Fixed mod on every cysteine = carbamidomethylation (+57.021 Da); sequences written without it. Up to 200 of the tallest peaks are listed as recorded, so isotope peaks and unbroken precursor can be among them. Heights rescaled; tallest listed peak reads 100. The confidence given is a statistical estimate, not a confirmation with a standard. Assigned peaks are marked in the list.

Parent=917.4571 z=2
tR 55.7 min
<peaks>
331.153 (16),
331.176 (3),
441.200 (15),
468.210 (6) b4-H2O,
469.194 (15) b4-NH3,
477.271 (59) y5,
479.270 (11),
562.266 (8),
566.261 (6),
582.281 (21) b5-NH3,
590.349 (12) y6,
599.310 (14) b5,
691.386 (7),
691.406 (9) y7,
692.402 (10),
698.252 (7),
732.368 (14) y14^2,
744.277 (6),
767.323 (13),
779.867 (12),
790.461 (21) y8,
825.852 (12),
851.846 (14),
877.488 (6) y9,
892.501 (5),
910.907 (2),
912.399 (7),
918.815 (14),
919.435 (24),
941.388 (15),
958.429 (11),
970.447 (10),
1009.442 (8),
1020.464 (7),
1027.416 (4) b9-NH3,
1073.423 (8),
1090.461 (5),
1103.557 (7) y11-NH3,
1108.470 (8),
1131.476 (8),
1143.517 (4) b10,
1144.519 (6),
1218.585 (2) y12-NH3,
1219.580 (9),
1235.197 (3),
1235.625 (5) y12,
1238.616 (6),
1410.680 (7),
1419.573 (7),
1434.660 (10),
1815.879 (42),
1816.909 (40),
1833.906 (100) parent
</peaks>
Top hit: QIEDIDNESVTISVSGK
Reliability: 90%
Modifications: none
Chemical formula: C76H128N20O32
Theoretical neutral mass: 1832.9004 Da
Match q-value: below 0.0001

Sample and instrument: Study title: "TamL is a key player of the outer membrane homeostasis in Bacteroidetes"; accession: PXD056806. The sample derives from Flavobacterium johnsoniae. Conditions of this sample: medium: CYE medium. Proteins were proteolysed with trypsin. Acquisition instrument: timsTOF Pro.